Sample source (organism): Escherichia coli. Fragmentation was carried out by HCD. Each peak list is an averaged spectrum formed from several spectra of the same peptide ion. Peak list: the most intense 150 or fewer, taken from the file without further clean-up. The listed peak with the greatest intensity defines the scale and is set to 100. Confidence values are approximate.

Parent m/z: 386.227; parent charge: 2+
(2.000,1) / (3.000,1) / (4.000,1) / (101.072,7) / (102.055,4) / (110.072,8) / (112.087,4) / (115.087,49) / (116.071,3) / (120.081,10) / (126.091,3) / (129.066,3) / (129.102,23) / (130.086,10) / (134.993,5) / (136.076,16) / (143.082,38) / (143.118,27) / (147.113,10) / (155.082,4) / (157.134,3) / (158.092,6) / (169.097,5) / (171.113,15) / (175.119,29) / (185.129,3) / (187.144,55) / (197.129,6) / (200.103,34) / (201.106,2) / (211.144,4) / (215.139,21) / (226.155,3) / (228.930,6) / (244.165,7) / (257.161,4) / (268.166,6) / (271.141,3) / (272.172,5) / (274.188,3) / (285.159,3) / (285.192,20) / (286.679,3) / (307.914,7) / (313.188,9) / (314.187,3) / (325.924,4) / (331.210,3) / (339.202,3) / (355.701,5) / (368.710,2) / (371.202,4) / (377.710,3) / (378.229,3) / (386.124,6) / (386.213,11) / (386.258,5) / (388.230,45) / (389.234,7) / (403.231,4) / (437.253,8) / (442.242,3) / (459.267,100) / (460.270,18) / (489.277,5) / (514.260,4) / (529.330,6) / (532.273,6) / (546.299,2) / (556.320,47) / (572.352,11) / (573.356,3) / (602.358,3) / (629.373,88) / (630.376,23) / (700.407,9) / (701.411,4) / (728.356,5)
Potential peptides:
1. AAGLAGGVR 99%
Modified residues: none | Theoretical neutral mass: 770.4399 Da | Backbone bonds with an ion: 8 of 8 | Stretches of unproven order: none
Fragment assignments: y1 175.12, y2 274.19, y3 331.21, y4 388.23, y5 459.27, y6 572.35, y6++ 286.68, y7 629.37, y8 700.41, b2 143.08, b3 200.10, b4 313.19, y1-NH3 158.09, y2-NH3 257.16, y3-NH3 314.19, y4-NH3 371.20, y5-NH3 442.24, a2 115.09, a4 285.19, internal AG-CO 101.07, internal AG 129.07, internal GL-CO 143.12, internal LA-CO 157.13, internal GL 171.11, internal LA 185.13, internal AGGV 285.16, imm. R-NH3 112.09, b3 M+1 201.11, y4 M+1 389.23, y5 M+1 460.27, y6 M+1 573.36, y7 M+1 630.38, y8 M+1 701.41